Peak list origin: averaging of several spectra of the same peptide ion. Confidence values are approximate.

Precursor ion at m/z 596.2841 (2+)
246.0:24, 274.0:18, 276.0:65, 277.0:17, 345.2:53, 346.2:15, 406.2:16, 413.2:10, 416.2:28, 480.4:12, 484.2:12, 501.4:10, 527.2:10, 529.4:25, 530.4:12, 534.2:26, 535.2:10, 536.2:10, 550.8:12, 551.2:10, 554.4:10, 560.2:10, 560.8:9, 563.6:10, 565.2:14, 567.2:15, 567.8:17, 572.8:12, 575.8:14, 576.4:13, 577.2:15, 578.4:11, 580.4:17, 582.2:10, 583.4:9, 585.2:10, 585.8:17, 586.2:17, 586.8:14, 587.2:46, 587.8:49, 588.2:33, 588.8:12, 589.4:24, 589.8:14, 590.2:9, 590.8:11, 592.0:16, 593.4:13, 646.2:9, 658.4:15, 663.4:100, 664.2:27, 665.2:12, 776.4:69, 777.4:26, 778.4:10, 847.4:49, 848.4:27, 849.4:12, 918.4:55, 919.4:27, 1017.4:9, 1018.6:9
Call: C(cam)LAAIEQC(cam)AR
Probability correct: 0.99
Calculated monoisotopic mass: 1190.5536 Da; Intensity explained: 43%; Bond coverage: 7 of 9
Fragment ions:
  406.2 y3+ +C(cam)AR
  534.2 y4+ +Q
  663.4 y5+ +E
  776.4 y6+ +I
  847.4 y7+ +A
  918.4 y8+ +A
  274.0 b2+ +C(cam)L
  345.2 b3+ +A
  416.2 b4+ +A
  658.4 b6+ +IE
  1017.4 b9+ +QC(cam)A
  587.2 parent-H2O++
  535.2 y4+ 13C
  777.4 y6+ 13C
  848.4 y7+ 13C
  919.4 y8+ 13C

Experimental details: The sample analysed here came from Danio rerio. Which fragmentation method? CID. Fragment m/z values are accurate only to about 0.5.